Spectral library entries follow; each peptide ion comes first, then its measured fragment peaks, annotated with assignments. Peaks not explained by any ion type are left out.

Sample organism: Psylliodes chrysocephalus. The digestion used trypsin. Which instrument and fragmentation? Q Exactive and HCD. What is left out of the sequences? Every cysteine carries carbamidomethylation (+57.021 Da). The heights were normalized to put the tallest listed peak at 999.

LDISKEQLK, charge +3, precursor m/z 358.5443
84.045 (26) = immonium E-H2O
84.081 (71) = immonium K-NH3
86.097 (999) = immonium L/I
129.102 (145) = y1-H2O
130.086 (68) = y1-NH3
147.113 (188) = y1
201.123 (319) = a2
229.118 (46) = b2
260.197 (62) = y2
366.716 (76) = y6++
423.259 (54) = y7++
480.772 (92) = y8++
517.295 (37) = y4
645.394 (44) = y5
732.427 (125) = y6
Posterior probability: 99%

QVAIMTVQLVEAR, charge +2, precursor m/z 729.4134
173.128 (190) = int(TV-CO)
175.119 (197) = y1
183.113 (336) = int(TV-H2O)
200.139 (719) = a2
201.123 (169) = int(TV)
210.124 (203) = b2-H2O
228.134 (643) = b2
246.157 (229) = y2
281.161 (267) = b3-H2O
282.144 (136) = b3-NH3
299.171 (572) = b3
375.202 (104) = y3
394.246 (154) = b4-H2O
395.229 (232) = b4-NH3
412.257 (114) = b4
470.261 (237) = int(QLVE)
474.266 (122) = y4
587.352 (145) = y5
715.411 (309) = y6
720.407 (426) = parent-H2O++
814.479 (313) = y7
915.526 (581) = y8
1046.565 (999) = y9
1159.651 (430) = y10
1230.688 (765) = y11
Posterior probability: 99%

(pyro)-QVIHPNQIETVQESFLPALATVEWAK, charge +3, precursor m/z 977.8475
228.135 (81) = int(VQ)
230.113 (38) = int(QE-CO)
258.109 (157) = int(QE)
282.182 (82) = int(LPA)
327.130 (244) = int(QES-H2O)
345.140 (65) = int(QES)
353.218 (67) = int(PALA)
404.227 (53) = y3
521.767 (37) = b9++
533.278 (82) = y4
543.304 (198) = y10++
563.289 (153) = b10-H2O++
572.294 (113) = b10++
612.824 (257) = b11-H2O++
621.831 (72) = b11++
632.332 (47) = y5
685.853 (42) = b12++
733.391 (95) = y6
750.377 (130) = b13++
784.880 (53) = b14-H2O++
800.407 (101) = b7
804.424 (142) = y7
913.491 (155) = b8
917.513 (76) = y8
988.544 (79) = y9
1042.532 (234) = b9
1085.599 (999) = y10
1125.564 (179) = b10-H2O
1126.554 (88) = b10-NH3
1143.581 (201) = b10
1181.653 (90) = y11-NH3
1182.661 (107) = y11-NH3 M+1
1198.675 (178) = y11
1224.638 (129) = b11-H2O
1242.647 (405) = b11
1370.705 (147) = b12
1432.787 (73) = y13
1499.732 (49) = b13
1568.776 (109) = b14-H2O
1715.824 (43) = b15-H2O
1846.938 (99) = b16
Posterior probability: 99%